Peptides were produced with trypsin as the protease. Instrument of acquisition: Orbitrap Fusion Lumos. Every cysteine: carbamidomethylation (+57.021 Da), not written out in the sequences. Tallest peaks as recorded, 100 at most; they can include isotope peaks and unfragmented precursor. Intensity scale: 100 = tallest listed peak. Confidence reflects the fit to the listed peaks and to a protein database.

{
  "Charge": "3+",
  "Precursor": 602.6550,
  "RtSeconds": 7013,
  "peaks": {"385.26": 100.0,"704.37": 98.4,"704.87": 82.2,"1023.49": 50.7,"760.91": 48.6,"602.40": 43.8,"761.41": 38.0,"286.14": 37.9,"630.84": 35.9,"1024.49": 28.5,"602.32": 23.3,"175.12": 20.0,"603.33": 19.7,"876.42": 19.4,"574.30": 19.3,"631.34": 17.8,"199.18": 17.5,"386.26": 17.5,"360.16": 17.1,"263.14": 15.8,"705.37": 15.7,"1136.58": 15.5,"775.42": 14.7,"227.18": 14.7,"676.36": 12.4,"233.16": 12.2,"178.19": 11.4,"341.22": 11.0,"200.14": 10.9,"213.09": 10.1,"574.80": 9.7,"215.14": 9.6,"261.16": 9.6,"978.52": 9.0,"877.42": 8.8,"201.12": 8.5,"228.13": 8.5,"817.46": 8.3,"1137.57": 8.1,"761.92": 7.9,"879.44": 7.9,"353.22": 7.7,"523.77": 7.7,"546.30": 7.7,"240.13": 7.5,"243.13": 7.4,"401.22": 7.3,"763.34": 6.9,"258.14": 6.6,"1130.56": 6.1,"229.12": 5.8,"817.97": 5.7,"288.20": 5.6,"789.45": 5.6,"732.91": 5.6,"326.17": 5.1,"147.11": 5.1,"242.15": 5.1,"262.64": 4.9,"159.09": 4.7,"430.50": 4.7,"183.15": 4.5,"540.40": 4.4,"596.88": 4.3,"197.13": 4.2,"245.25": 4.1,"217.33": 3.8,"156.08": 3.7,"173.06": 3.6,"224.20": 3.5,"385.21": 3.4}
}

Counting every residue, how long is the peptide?
Number of residues: 15.

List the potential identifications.
GDLLFLTNFREDPIR (prob. 99%)

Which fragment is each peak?
175.12 is y1, 288.20 is y2, 385.26 is y3, 523.77 is y8(2+), 574.30 is y9(2+), 630.84 is y10(2+), 704.37 is y11(2+), 760.91 is y12(2+), 173.06 is b2, 286.14 is b3, 1130.56 is y9-NH3, 258.14 is a3, 197.13 is internal-LT-H2O, 199.18 is internal-LL-CO, 201.12 is internal-DL-CO, 213.09 is internal-DP, 215.14 is internal-LT, 227.18 is internal-LL, 229.12 is internal-DL, 233.16 is internal-LF-CO, 261.16 is internal-LF, 326.17 is internal-DPI, 386.26 is y3 isotope, 574.80 is y9(2+) isotope, 631.34 is y10(2+) isotope, 704.87 is y11(2+) isotope, 705.37 is y11(2+) 2nd isotope, 761.41 is y12(2+) isotope, 761.92 is y12(2+) 2nd isotope